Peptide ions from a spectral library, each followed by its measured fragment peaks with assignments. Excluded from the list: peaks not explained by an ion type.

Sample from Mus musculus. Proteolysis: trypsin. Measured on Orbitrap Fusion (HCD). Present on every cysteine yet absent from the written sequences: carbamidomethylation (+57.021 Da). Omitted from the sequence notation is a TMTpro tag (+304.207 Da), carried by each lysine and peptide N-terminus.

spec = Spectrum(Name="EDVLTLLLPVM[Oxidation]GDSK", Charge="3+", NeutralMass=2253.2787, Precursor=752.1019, data=[
    (169.134,34,"int PV-CO"),
    (197.129,32,"int PV"),
    (305.216,9,"intact tag"),
    (320.092,6,"int M[Oxidation]GD"),
    (344.165,17,"int PVM[Oxidation]"),
    (429.222,8,"y5(2+)"),
    (451.322,58,"y1"),
    (495.285,20,"y7-CH4SO(2+)"),
    (527.284,33,"y7(2+)"),
    (538.355,37,"y2"),
    (549.286,38,"b2"),
    (583.827,10,"y8(2+)"),
    (648.355,64,"b3"),
    (710.403,50,"y4"),
    (761.439,51,"b4"),
    (793.441,24,"y5-CH4SO"),
    (844.477,100,"b5-H2O"),
    (857.439,20,"y5"),
    (862.486,69,"b5"),
    (892.513,13,"y6-CH4SO"),
    (957.563,51,"b6-H2O"),
    (975.571,69,"b6"),
    (989.561,78,"y7-CH4SO"),
    (1053.560,45,"y7"),
    (1060.661,9,"a7"),
    (1088.656,45,"b7"),
    (1201.734,8,"b8")
])
Estimated probability: 99%

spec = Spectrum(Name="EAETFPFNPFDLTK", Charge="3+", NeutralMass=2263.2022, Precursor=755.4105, data=[
    (120.081,42,"imm. F"),
    (217.134,44,"int FP-CO"),
    (245.129,32,"int FP"),
    (305.217,11,"intact tag"),
    (359.173,54,"int PFN"),
    (360.156,37,"int PFD"),
    (434.260,16,"b1"),
    (451.322,74,"y1"),
    (474.198,7,"int NPFD"),
    (503.803,12,"y6-H2O(2+)"),
    (552.370,70,"y2"),
    (634.339,23,"b3"),
    (665.455,32,"y3"),
    (717.378,25,"b4-H2O"),
    (735.388,68,"b4"),
    (780.482,31,"y4"),
    (854.462,31,"a5"),
    (864.447,36,"b5-H2O"),
    (882.457,100,"b5"),
    (927.555,13,"y5"),
    (1024.601,32,"y6"),
    (1126.571,13,"b7"),
    (1240.624,15,"b8")
])
Estimated probability: 99%

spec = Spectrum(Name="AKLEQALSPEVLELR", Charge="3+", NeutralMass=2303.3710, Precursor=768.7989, data=[
    (175.119,62,"y1"),
    (227.103,20,"int PE"),
    (288.204,100,"y2"),
    (305.216,44,"intact tag"),
    (326.172,26,"int PEV"),
    (348.259,16,"a1"),
    (376.254,23,"b1"),
    (461.326,14,"b3(2+)"),
    (525.846,41,"b4(2+)"),
    (589.877,61,"b5(2+)"),
    (625.395,91,"b6(2+)"),
    (629.400,43,"y5"),
    (681.937,68,"b7(2+)"),
    (716.448,24,"b8-H2O(2+)"),
    (725.453,45,"b8(2+)"),
    (763.132,17,"parent-NH3(3+)"),
    (838.498,27,"b10(2+)"),
    (855.497,96,"y7"),
    (888.034,18,"b11(2+)"),
    (942.528,83,"y8"),
    (965.074,28,"y14(2+)"),
    (1055.611,41,"y9"),
    (1126.650,52,"y10"),
    (1237.682,16,"y11-NH3"),
    (1254.707,42,"y11"),
    (1383.756,41,"y12"),
    (1496.841,26,"y13")
])
Estimated probability: 99%

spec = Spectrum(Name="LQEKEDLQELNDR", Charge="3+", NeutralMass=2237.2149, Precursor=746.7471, data=[
    (175.119,100,"y1"),
    (305.216,29,"intact tag"),
    (418.300,58,"b1"),
    (517.273,24,"y4"),
    (618.879,18,"b5(2+)"),
    (646.318,28,"y5"),
    (675.400,14,"b3"),
    (676.392,78,"b6(2+)"),
    (861.482,21,"b9(2+)"),
    (887.460,97,"y7"),
    (1002.487,27,"y8")
])
Estimated probability: 99%

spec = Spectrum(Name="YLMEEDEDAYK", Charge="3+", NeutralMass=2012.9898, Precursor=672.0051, data=[
    (102.055,18,"imm. E"),
    (104.053,9,"imm. M"),
    (136.076,25,"imm. Y"),
    (217.082,7,"int ED-CO"),
    (227.066,13,"int ED-H2O"),
    (241.082,7,"int EE-H2O"),
    (245.077,23,"int ED"),
    (259.093,4,"int EE"),
    (261.091,6,"int ME"),
    (305.216,17,"intact tag"),
    (342.095,5,"int DED-H2O"),
    (360.105,8,"int DED"),
    (440.285,13,"a1"),
    (451.322,100,"y1"),
    (468.279,33,"b1"),
    (553.369,5,"a2"),
    (581.364,67,"b2"),
    (614.385,59,"y2"),
    (684.411,8,"a3"),
    (685.422,17,"y3"),
    (712.405,59,"b3"),
    (800.449,13,"y4"),
    (813.450,8,"a4"),
    (841.447,47,"b4"),
    (970.488,23,"b5"),
    (1085.516,21,"b6"),
    (1329.585,6,"b8")
])
Estimated probability: 99%